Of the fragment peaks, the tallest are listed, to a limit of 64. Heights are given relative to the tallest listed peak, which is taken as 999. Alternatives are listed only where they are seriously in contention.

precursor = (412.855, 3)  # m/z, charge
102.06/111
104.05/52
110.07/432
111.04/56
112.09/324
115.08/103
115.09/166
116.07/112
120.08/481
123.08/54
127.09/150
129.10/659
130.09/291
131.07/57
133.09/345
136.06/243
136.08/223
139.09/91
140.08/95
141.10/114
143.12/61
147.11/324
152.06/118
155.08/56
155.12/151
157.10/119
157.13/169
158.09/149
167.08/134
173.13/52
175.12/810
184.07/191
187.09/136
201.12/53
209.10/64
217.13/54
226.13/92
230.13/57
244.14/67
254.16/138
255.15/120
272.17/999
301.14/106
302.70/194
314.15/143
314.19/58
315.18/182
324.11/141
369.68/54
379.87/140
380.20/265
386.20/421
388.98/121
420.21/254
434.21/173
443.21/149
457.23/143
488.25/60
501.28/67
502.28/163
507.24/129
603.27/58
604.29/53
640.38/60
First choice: RS[Phospho]PGRDSEPR
Estimated probability: 0.99
Other contenders: none
Modified residues: phosphorylation on S2
Calculated monoisotopic mass: 1235.5408 Da
Intensity explained: 31%
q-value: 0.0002
Species: Neurospora crassa
Order taken from the database: R1-S2, P3-G4, S7-E8
Identified fragments:
272.17	y2
175.12	y1
112.09	immonium R-NH3
380.20	y6++
434.21	b8-H3PO4++
158.09	y1-NH3
457.23	y8++
324.11	b2
255.15	y2-NH3
102.06	immonium E
226.13	b2-H3PO4
488.25	y4
603.27	y5
369.68	b7-H3PO4++

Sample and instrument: The biological material was derived from Neurospora crassa. Sample details: strain: FGSC 2489; genotype: wild type; medium: Vogel's salts, pre-grown on 2% sucrose; treatment: D-galacturonic acid + L-rhamnose; dose: 1 mM each; time: 2 minute; extract: IMAC phosphopeptide enrichment. Enzyme used for proteolysis: trypsin. MS used: Q Exactive.